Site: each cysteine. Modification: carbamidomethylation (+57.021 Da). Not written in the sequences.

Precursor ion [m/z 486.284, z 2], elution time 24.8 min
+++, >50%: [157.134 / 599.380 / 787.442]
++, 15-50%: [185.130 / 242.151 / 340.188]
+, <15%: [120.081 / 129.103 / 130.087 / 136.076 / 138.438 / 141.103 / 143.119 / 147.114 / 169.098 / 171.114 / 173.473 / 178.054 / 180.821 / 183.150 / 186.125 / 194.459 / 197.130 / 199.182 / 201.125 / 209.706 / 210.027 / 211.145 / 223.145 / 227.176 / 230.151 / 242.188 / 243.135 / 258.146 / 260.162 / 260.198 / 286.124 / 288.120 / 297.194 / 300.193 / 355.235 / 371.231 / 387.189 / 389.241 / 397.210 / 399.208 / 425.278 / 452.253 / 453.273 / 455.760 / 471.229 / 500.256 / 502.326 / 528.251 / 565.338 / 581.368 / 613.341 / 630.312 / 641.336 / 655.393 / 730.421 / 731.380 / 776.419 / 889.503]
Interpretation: AIGMPLEIK, very strong, 99%
Cleavages seen: 7 of 8 | Source protein: DNA-directed RNA polymerase subunit alpha (rpoA, Q1Q168) | Protein positions: 323-331 | Species: Kuenenia stuttgartiensis | Order not shown by the fragments: A1-I2
Peak identities: 157.13 is a2, 787.44 is y7, 599.38 is y5, 242.15 is b3, 340.19 is int(PLE), 185.13 is b2, 260.20 is y2, 453.27 is int(PLEI), 129.10 is y1-H2O, 211.15 is int(PL), 371.23 is y3-H2O, 183.15 is int(PL-CO), 389.24 is y3, 147.11 is y1, 730.42 is y6, 243.14 is int(LE), 130.09 is y1-NH3, 300.19 is y5 2+, 286.12 is int(GMP), 399.21 is int(IGMP), 581.37 is y5-H2O, 242.19 is y2-H2O, 171.11 is int(IG), 502.33 is y4, 143.12 is int(IG-CO), 471.23 is int(MPLE)

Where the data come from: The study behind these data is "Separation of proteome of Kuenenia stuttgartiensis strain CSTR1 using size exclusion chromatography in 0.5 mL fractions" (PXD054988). Source species: Candidatus Kuenenia stuttgartensis. Experimental condition: run type: fraction series; strain: CSTR1; material: cell extract; extract: size exclusion fraction F4 (0.5 mL); fraction: F4. Proteins were cut into peptides with trypsin. Note that the data were acquired on Orbitrap Fusion with HCD fragmentation.